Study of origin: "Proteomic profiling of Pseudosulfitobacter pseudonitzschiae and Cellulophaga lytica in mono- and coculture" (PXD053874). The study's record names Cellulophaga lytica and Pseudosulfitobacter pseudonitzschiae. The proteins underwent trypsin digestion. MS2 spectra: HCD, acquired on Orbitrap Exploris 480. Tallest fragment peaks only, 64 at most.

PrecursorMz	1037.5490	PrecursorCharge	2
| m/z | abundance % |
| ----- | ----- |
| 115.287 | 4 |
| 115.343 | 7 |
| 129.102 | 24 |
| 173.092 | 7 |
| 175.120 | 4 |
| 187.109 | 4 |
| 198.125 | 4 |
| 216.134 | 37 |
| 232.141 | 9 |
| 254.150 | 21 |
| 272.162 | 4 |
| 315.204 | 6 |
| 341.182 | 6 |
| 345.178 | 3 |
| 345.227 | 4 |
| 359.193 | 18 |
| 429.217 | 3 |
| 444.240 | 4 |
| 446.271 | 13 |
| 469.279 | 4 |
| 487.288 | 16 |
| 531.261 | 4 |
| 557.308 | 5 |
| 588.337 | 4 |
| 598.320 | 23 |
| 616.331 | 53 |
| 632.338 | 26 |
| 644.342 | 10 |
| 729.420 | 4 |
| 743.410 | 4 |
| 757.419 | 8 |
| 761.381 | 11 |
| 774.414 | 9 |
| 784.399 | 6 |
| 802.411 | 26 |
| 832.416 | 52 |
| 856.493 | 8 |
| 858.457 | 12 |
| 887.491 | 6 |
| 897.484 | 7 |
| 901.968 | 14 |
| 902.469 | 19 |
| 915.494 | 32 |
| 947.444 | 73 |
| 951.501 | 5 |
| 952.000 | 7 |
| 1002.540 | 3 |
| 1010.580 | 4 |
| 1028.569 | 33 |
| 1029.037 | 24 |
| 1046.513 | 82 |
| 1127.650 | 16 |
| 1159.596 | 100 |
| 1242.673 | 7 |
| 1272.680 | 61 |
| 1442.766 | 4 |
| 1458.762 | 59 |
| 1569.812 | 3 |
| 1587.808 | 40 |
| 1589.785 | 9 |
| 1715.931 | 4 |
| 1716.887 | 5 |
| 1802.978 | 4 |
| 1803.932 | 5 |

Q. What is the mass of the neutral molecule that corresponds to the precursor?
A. First m/z − 1.00728, then × 2: 2073.083 Da.

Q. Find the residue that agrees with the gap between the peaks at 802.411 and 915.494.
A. The interval measures 113.083 and matches leucine or isoleucine (L/I), residue mass 113.084.

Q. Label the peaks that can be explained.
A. 175.120: y1 +R, 232.141: y2 +G, 345.227: y3 +L, 446.271: y4 +T, 632.338: y6 +GE, 761.381: y7 +E, 832.416: y8 +A, 947.444: y9 +D, 1046.513: y10 +V, 1159.596: y11 +L, 1272.680: y12 +L, 1458.762: y13 +W, 1587.808: y14 +E, 858.457: y15(2+) +K, 901.968: y16(2+) +S, 951.501: y17(2+) +V, 173.092: b2 +AT, 272.162: b3 +V, 359.193: b4 +S, 487.288: b5 +K, 616.331: b6 +E, 802.411: b7 +W, 915.494: b8 +L, 1127.650: b10 +LV, 1242.673: b11 +D, 1442.766: b13 +AE, 557.308: y5-18, 254.150: b3-18, 341.182: b4-18, 469.279: b5-18, 598.320: b6-18, 784.399: b7-18, 897.484: b8-18, 588.337: a6, 774.414: a7, 1029.037: parent-17(2+), 187.109: VS internal, 198.125: SK-18 internal, 216.134: SK internal, 315.204: VSK internal, 345.178: SKE internal, 429.217: EWL internal, 531.261: SKEW internal, 902.469: y16(2+) isotope, 952.000: y17(2+) isotope

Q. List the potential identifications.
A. ATVSKEWLLVDAEGETLGR [high]